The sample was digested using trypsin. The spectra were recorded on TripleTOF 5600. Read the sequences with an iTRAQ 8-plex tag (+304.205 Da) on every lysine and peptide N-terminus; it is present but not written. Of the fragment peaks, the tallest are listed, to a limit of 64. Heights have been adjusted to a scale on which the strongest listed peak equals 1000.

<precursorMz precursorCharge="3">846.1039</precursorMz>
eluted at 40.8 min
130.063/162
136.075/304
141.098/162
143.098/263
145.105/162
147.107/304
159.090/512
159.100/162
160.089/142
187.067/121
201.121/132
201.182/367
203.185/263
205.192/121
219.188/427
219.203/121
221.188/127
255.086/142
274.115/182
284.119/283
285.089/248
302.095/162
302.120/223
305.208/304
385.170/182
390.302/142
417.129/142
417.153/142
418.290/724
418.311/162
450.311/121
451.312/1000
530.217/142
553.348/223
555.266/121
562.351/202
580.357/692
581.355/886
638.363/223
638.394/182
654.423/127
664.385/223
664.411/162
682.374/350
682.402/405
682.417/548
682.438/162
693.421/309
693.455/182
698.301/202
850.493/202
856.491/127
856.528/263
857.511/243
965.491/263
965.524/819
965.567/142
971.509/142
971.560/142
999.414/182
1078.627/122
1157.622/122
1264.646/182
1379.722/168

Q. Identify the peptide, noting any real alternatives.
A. LYTPADLGEDWDYLEK [99%]

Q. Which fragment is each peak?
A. Y immonium 136.075, W immonium 159.090, GED internal 302.095, tag ion 305.208, TPAD internal 385.170, a1 390.302, b1 418.290, y1 451.312, y2-H2O 562.351, y2 580.357, b2 581.355, a3 654.423, b3-H2O 664.385, b3 682.402, y3 693.455, b5 850.493, y4 856.491, b6 965.524, b7 1078.627, y6 1157.622, b9 1264.646, b10 1379.722

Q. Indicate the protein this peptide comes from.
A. Methylmalonyl-CoA mutase (TEU_11255, A0A097QWJ8), residues 48 to 63.

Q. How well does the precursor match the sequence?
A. Against the calculated m/z of 846.1071, the error is -3.8 ppm.

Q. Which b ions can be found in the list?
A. b1, b2, b3, b5, b6, b7, b9 and b10.

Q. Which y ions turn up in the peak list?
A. y1, y2, y3, y4 and y6.